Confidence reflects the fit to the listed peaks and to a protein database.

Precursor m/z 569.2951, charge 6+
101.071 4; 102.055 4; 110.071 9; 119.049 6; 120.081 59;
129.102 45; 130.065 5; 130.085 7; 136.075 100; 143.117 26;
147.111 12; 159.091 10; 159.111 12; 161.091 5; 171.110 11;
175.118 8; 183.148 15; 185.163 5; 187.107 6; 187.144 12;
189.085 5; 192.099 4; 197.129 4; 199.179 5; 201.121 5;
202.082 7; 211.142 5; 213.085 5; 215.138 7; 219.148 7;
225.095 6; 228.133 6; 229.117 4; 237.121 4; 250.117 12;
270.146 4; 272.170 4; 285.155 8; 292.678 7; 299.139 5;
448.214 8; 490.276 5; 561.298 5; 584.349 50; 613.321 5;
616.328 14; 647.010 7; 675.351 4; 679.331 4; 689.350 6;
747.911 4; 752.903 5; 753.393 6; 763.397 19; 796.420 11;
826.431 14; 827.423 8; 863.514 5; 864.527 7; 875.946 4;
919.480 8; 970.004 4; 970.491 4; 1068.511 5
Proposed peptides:
  LKASTDFVGLNYYTSVFSNHLEKPDPSKPR: fairly high
Mods: none
Chemical formula: C155H236N40O47
Precursor error: -1.1 ppm
Bonds covered: 11 of 29
Precursor neutral mass: 3409.727 Da
Fragment assignments:
101.071 4 (unassigned); 102.055 4 (imm. E); 110.071 9 (imm. H); 119.049 6 (unassigned); 120.081 59 (imm. F);
129.102 45 (unassigned); 130.065 5 (unassigned); 130.085 7 (unassigned); 136.075 100 (imm. Y); 143.117 26 (GL-28 internal);
147.111 12 (unassigned); 159.091 10 (unassigned); 159.111 12 (SV-28 internal); 161.091 5 (ST-28 internal); 171.110 11 (GL internal);
175.118 8 (y1); 183.148 15 (unassigned); 185.163 5 (unassigned); 187.107 6 (SV internal); 187.144 12 (unassigned);
189.085 5 (ST internal); 192.099 4 (unassigned); 197.129 4 (unassigned); 199.179 5 (unassigned); 201.121 5 (unassigned);
202.082 7 (SN internal); 211.142 5 (unassigned); 213.085 5 (PD internal); 215.138 7 (unassigned); 219.148 7 (unassigned);
225.095 6 (unassigned); 228.133 6 (LN internal); 229.117 4 (unassigned); 237.121 4 (unassigned); 250.117 12 (unassigned);
270.146 4 (unassigned); 272.170 4 (y2); 285.155 8 (GLN internal); 292.678 7 (y5^2+); 299.139 5 (unassigned);
448.214 8 (unassigned); 490.276 5 (unassigned); 561.298 5 (unassigned); 584.349 50 (y5); 613.321 5 (y16^3+);
616.328 14 (b6); 647.010 7 (y17^3+); 675.351 4 (unassigned); 679.331 4 (unassigned); 689.350 6 (unassigned);
747.911 4 (unassigned); 752.903 5 (y13^2+); 753.393 6 (unassigned); 763.397 19 (b7); 796.420 11 (y7);
826.431 14 (y14^2+); 827.423 8 (unassigned); 863.514 5 (unassigned); 864.527 7 (unassigned); 875.946 4 (unassigned);
919.480 8 (b9); 970.004 4 (y17^2+); 970.491 4 (unassigned); 1068.511 5 (unassigned)

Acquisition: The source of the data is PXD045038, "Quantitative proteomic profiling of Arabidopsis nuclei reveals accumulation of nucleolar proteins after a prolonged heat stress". Species: Arabidopsis thaliana. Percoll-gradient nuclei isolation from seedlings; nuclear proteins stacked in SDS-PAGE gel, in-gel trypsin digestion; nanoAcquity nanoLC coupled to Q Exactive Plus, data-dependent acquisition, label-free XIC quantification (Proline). Recorded for this sample: strain: Col-0; material: seedling nuclei; time: 15-day-old seedlings; medium: MS medium with 1% sucrose; extract: nuclear protein extract. Proteins were digested with trypsin. Measurements were performed with Q Exactive Plus as the instrument.